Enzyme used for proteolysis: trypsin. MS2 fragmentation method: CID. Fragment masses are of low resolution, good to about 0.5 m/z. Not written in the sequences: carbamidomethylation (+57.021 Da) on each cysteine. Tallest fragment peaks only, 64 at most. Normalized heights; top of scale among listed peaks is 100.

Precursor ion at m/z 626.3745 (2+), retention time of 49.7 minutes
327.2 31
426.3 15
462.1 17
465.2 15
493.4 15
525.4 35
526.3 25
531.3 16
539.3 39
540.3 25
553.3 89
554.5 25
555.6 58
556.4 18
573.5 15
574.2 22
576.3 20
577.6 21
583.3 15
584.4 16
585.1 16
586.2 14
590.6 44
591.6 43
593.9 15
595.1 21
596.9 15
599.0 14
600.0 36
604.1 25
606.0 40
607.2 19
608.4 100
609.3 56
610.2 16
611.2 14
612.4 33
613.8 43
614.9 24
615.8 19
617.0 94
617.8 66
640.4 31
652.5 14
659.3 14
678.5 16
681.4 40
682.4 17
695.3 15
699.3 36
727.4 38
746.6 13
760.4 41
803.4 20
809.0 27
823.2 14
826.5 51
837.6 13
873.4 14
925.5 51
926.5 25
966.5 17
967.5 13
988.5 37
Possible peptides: {"NLVVVSSPPLAR": 0.90}
Monoisotopic mass: 1250.7347 Da | Precursor error: -0.2 ppm | Explained intensity: 26% | Backbone bonds with an ion: 5 of 11 | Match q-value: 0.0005 | Observed mass: 1250.734 Da | Order not shown by the fragments: N1-V3, P8-R12
Peak identities: y5 at 553.3, y6 at 640.4, y7 at 727.4, y8 at 826.5, y9 at 925.5, b3 at 327.2, b4 at 426.3, b5 at 525.4, b6 at 612.4, b7 at 699.3, a6 at 584.4, y5 M+1 at 554.5, y9 M+1 at 926.5